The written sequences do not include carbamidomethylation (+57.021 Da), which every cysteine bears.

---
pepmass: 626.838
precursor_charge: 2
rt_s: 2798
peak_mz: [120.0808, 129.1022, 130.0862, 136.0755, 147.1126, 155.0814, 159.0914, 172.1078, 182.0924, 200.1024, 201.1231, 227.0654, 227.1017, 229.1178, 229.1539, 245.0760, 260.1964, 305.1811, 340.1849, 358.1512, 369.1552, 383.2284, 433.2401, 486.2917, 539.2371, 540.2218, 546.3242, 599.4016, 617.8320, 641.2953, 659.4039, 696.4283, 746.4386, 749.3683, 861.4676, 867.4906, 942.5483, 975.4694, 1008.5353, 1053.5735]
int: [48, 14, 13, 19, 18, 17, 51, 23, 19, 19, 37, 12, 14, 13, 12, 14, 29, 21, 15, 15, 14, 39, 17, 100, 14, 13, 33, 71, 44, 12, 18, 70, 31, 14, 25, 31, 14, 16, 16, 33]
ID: QAWGNPLPELK 99%
Modifications: none | Elemental formula: C58H89N15O16 | Calculated mass: 1251.6612 Da | Matched intensity: 55% | Bond coverage: 6 of 10 | Source protein: Intercellular adhesion molecule 1 (ICAM1, P05362) | Species: Homo sapiens | Order not shown by the fragments: Q1-A2, G4-N5, P6-L7, P8-E9
Identified fragments:
m/z 486.2917: y4
m/z 696.4283: y6
m/z 159.0914: imm. W
m/z 617.8320: p-18^2
m/z 1053.5735: y9
m/z 867.4906: y8
m/z 260.1964: y2
m/z 172.1078: a2
m/z 182.0924: b2-18
m/z 200.1024: b2
m/z 147.1126: y1
m/z 975.4694: b9-18
m/z 358.1512: internal WGN
m/z 340.1849: internal LPE
m/z 129.1022: y1-18
m/z 227.1017: internal PE
m/z 749.3683: b7-18
m/z 369.1552: b3-17
m/z 539.2371: b5-18
m/z 540.2218: b5-17
m/z 130.0862: y1-17

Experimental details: Organism(s): Homo sapiens. Fragmentation: HCD.